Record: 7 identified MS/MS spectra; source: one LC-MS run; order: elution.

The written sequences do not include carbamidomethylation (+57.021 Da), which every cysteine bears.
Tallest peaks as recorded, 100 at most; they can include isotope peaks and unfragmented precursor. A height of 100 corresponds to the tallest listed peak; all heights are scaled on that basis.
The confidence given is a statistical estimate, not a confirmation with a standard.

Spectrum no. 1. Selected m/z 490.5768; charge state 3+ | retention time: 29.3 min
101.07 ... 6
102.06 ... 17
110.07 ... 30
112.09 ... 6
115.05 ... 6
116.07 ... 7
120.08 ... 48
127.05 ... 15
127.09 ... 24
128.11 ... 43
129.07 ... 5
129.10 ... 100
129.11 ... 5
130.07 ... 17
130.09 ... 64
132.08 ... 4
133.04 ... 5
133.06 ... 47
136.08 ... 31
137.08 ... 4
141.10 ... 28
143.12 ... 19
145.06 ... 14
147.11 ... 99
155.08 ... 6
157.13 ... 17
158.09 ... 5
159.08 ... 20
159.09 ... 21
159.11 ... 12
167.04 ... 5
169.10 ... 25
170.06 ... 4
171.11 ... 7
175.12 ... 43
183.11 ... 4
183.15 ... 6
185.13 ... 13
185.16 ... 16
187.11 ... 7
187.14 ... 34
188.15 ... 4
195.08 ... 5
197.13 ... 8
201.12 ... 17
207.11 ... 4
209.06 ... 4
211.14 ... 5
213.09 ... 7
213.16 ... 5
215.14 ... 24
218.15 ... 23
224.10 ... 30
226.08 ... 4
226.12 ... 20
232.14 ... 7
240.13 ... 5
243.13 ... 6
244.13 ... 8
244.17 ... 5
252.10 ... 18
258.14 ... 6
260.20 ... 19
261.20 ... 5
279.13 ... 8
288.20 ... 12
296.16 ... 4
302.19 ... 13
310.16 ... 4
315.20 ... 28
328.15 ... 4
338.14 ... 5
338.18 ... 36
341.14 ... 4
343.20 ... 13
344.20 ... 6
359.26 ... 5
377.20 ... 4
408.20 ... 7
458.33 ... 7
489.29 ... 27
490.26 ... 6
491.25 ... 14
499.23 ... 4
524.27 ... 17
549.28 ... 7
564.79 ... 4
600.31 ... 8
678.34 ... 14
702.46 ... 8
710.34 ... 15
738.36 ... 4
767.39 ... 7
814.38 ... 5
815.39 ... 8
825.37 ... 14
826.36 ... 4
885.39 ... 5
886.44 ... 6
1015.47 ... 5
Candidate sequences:
  DGPALEAHESFPAK at M+1 (prob. 0.99)
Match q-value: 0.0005
Annotated peaks:
147.11: y1 +K
218.15: y2 +A
315.20: y3 +P
678.34: y6 +ESF
815.39: y7 +H
408.20: y7 2+
886.44: y8 +A
1015.47: y9 +E
564.79: y10 2+ +L
600.31: y11 2+ +A
341.14: b4
129.10: y1-H2O
130.09: y1-NH3
201.12: y2-NH3
499.23: y9-H2O 2+
252.10: b3-H2O
145.06: a2
226.12: GPA internal
338.14: EAH internal
102.06: immonium E
110.07: immonium H
120.08: immonium F

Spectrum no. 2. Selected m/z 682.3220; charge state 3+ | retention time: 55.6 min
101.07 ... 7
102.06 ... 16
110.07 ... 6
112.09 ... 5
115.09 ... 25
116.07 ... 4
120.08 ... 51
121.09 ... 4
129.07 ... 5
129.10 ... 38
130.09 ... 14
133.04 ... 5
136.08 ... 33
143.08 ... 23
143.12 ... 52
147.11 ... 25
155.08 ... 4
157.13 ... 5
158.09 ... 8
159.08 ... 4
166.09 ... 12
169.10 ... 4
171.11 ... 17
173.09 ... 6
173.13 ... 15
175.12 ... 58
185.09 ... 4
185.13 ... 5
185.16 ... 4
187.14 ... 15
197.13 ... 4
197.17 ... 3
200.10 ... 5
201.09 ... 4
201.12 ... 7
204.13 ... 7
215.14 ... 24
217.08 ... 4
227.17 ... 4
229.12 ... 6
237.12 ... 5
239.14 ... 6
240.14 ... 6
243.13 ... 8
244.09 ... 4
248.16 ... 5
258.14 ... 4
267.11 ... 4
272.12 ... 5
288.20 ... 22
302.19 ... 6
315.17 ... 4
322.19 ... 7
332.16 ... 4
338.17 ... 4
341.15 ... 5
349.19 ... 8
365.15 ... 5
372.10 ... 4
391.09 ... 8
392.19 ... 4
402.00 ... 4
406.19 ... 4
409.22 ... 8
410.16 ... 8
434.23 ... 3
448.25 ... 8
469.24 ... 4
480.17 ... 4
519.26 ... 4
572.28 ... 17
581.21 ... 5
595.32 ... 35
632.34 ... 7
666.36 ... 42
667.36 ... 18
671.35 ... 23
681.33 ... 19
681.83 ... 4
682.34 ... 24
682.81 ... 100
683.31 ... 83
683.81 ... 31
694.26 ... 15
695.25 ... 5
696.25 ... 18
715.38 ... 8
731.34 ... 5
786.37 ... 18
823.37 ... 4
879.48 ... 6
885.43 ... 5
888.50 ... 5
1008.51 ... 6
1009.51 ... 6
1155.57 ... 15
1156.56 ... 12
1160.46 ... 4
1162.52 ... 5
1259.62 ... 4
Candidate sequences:
  AAECDDVKFENVAFVSSR at M+1 (prob. 0.99)
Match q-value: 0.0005
Annotated peaks:
175.12: y1 +R
349.19: y3 +SS
448.25: y4 +V
595.32: y5 +F
666.36: y6 +A
879.48: y8 +NV
1008.51: y9 +E
1155.57: y10 +F
143.08: b2 +AA
272.12: b3 +E
158.09: y1-NH3
332.16: y3-NH3
166.09: y3-H2O 2+
115.09: a2
391.09: CDD internal
519.26: KFEN internal
102.06: immonium E
112.09: immonium R-NH3
120.08: immonium F
133.04: immonium C(cam)
121.09: immonium F 13C
667.36: y6 13C
1009.51: y9 13C

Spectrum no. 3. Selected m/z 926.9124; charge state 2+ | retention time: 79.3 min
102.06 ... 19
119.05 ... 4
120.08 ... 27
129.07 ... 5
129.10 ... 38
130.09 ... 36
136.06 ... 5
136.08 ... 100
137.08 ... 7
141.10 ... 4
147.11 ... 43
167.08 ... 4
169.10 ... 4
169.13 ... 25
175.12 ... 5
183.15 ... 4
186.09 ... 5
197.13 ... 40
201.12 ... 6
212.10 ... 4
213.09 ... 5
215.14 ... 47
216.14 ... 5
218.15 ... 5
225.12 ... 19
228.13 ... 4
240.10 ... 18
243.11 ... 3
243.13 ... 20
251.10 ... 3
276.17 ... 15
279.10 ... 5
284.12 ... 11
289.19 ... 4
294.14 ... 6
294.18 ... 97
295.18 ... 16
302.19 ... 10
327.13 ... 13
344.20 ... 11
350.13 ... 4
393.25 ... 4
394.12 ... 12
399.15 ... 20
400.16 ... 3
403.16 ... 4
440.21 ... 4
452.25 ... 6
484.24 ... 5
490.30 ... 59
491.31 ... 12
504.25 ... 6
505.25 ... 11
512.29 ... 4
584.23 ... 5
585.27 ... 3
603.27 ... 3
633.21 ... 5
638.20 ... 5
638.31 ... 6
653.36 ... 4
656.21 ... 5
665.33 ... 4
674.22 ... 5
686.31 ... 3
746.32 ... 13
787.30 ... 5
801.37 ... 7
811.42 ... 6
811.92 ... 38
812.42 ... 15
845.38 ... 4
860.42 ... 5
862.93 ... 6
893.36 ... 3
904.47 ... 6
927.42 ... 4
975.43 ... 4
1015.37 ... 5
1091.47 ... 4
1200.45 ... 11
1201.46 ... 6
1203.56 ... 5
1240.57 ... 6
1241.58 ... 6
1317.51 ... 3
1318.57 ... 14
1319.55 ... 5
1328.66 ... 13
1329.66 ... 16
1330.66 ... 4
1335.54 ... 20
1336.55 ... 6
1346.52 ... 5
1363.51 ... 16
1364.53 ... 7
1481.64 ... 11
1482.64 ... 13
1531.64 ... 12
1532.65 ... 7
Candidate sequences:
  ELEYDIDDNAYPVFK with a sodium ion in place of a proton (+21.982 Da); the site is not settled (prob. 0.90)
Annotated peaks:
147.11: y1 +K
294.18: y2 +F
393.25: y3 +V
490.30: y4 +P
653.36: y5 +Y
1203.56: y10
1318.57: y11 +D
1481.64: y12 +Y
243.13: b2 +EL
1015.37: b8
1200.45: b10 +NA
1363.51: b11 +Y
129.10: y1-H2O
130.09: y1-NH3
276.17: y2-H2O
225.12: b2-H2O
1346.52: b11-NH3
102.06: a1
215.14: a2
169.13: PV-CO internal
186.09: NA internal
197.13: PV internal
279.10: YD internal
344.20: PVF internal
120.08: immonium F
136.08: immonium Y
137.08: immonium Y 13C
216.14: a2 13C
295.18: y2 13C
491.31: y4 13C
1201.46: b10 13C
1482.64: y12 13C

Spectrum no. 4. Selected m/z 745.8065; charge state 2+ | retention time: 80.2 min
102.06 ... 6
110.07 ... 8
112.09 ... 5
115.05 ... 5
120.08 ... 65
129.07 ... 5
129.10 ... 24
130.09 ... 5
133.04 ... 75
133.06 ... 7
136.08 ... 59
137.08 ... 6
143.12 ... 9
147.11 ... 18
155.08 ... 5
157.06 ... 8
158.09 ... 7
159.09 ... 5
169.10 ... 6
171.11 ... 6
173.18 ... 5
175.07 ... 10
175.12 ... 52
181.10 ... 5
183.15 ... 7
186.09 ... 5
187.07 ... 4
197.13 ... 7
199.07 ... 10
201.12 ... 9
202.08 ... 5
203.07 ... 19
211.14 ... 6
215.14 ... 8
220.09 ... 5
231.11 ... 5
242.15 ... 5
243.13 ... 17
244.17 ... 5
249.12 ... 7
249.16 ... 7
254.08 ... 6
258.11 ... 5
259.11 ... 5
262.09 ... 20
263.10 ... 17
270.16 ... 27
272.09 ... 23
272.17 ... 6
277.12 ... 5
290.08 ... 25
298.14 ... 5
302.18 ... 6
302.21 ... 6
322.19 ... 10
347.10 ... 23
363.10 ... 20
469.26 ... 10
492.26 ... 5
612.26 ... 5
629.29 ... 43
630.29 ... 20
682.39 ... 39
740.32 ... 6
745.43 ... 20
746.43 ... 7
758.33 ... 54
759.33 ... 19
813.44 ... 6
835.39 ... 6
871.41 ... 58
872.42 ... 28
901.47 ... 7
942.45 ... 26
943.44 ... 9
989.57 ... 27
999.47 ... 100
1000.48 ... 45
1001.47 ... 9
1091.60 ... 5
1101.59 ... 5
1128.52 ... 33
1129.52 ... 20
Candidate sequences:
  SDCEGALECFFR (prob. 0.99)
Error: +1.2 ppm
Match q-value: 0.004
Annotated peaks:
175.12: y1 +R
322.19: y2 +F
469.26: y3 +F
629.29: y4 +C
758.33: y5 +E
871.41: y6 +L
942.45: y7 +A
999.47: y8 +G
1128.52: y9 +E
203.07: b2 +SD
363.10: b3 +C
158.09: y1-NH3
612.26: y4-NH3
740.32: y5-H2O
175.07: a2
129.07: GA internal
187.07: EG internal
215.14: LE-CO internal
242.15: GAL internal
243.13: LE internal
258.11: EGA internal
262.09: CE-CO internal
290.08: CE internal
347.10: CEG internal
102.06: immonium E
112.09: immonium R-NH3
120.08: immonium F
133.04: immonium C(cam)
630.29: y4 13C
759.33: y5 13C
872.42: y6 13C
1000.48: y8 13C
1129.52: y9 13C

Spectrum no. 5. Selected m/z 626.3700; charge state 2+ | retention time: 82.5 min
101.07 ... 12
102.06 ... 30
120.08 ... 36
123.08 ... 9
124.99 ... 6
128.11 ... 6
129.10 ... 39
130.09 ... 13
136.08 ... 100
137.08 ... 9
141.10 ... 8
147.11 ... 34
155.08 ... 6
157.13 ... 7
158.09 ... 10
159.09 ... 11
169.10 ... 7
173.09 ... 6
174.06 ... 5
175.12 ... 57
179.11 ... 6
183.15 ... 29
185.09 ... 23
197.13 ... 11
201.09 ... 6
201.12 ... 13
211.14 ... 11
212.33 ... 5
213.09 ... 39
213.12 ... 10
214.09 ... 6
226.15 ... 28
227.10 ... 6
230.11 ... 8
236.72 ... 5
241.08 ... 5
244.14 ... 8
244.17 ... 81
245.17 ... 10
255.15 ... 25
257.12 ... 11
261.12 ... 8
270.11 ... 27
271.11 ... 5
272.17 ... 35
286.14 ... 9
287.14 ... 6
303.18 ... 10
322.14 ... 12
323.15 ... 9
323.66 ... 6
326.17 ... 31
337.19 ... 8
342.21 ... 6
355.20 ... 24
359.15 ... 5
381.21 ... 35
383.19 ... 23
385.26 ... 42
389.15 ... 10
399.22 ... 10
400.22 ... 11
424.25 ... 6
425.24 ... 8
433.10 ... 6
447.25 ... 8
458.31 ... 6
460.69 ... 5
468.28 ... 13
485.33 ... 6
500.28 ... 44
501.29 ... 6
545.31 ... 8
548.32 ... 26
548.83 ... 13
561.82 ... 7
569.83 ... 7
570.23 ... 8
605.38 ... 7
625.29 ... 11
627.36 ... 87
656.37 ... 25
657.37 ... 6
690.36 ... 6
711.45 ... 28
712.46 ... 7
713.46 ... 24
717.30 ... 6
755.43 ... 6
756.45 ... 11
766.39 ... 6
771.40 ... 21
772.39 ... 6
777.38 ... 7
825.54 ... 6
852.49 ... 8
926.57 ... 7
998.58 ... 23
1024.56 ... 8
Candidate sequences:
  LPDGLLDK(carb)LPK (prob. 0.85)
  anything else (prob. 0.15)
Error: +1.6 ppm
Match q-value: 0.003
Annotated peaks:
147.11: y1 +K
244.17: y2 +P
756.45: y6
926.57: y8 +GL
569.83: y10 2+ +PD
211.14: b2 +LP
326.17: b3 +D
383.19: b4 +G
129.10: y1-H2O
130.09: y1-NH3
226.15: y2-H2O
1024.56: y9-NH3
183.15: a2
355.20: a4
245.17: y2 13C

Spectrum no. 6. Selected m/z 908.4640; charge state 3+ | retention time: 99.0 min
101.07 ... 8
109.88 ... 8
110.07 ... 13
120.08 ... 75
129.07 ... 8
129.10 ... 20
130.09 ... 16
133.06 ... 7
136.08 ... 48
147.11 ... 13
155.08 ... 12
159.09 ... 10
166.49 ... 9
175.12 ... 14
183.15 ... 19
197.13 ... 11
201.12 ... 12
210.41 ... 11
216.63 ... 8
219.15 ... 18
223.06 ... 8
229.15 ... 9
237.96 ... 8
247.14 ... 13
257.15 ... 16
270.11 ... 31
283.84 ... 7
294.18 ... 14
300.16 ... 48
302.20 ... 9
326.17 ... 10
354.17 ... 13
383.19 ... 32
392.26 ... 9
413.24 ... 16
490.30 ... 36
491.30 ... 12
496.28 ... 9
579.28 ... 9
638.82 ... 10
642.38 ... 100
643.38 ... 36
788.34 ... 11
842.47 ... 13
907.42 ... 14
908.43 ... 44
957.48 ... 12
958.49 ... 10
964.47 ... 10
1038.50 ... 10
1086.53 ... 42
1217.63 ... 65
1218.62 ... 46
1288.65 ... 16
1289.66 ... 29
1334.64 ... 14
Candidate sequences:
  GASGGGDGVHILTGPIFVEDAEPGDILK at M+2 (prob. 0.90)
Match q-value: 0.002
Annotated peaks:
147.11: y1 +K
642.38: y6
842.47: y8 +AE
957.48: y9 +D
1086.53: y10 +E
129.07: b2 +GA
638.82: b15 2+
129.10: y1-H2O
130.09: y1-NH3
1288.65: y26-NH3 2+
101.07: a2
270.11: PGD internal
383.19: PGDI internal
110.07: immonium H
120.08: immonium F
643.38: y6 13C
958.49: y9 13C

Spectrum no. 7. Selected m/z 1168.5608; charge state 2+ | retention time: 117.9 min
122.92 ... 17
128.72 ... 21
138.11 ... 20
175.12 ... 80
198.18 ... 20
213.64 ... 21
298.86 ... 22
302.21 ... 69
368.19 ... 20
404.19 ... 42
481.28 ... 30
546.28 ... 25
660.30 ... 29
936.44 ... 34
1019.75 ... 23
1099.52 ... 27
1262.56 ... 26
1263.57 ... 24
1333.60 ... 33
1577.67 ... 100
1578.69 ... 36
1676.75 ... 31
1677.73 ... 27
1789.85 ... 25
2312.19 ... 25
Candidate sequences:
  AM(ox)GGVLLVDEAYYLYNAANDR at M+2 (prob. 0.99)
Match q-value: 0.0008
Annotated peaks:
175.12: y1 +R
404.19: y3 +ND
660.30: y6 +NAA
936.44: y8 +LY
1099.52: y9 +Y
1262.56: y10 +Y
1333.60: y11 +A
1577.67: y13 +DE
1676.75: y14 +V
1789.85: y15 +L
368.19: b5-CH4SO
481.28: b6-CH4SO
1263.57: y10 13C
1578.69: y13 13C

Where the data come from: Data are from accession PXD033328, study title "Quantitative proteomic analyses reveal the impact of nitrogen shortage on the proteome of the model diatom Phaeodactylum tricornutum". organism=Phaeodactylum tricornutum. Conditions of this sample: strain: Pt1 CCMP2561; material: cells; time: 7 days. The proteins were cleaved with trypsin. Instrument: Q Exactive HF; fragmentation: HCD.